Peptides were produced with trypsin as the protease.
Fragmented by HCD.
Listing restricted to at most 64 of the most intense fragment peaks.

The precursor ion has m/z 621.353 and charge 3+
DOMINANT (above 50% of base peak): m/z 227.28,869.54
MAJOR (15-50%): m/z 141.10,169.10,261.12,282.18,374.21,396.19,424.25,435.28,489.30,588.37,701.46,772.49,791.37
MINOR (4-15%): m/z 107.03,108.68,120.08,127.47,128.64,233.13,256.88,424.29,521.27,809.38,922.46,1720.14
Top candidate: PYLFSNSLAPAIVAASIK
Confidence in the match: low
Alternative assignments: PYLFSNSLAPAIVAASLK (low)
Fragment assignments, taking the likeliest candidate: 120.08 -> imm F, 141.10 -> AP-CO internal, 169.10 -> AP internal, 233.13 -> a2, 261.12 -> b2, 282.18 -> LAP internal, 374.21 -> b3, 435.28 -> y9++, 489.30 -> y5, 521.27 -> b4, 588.37 -> y6, 701.46 -> y7, 772.49 -> y8, 791.37 -> b7-H2O, 809.38 -> b7, 869.54 -> y9, 922.46 -> b8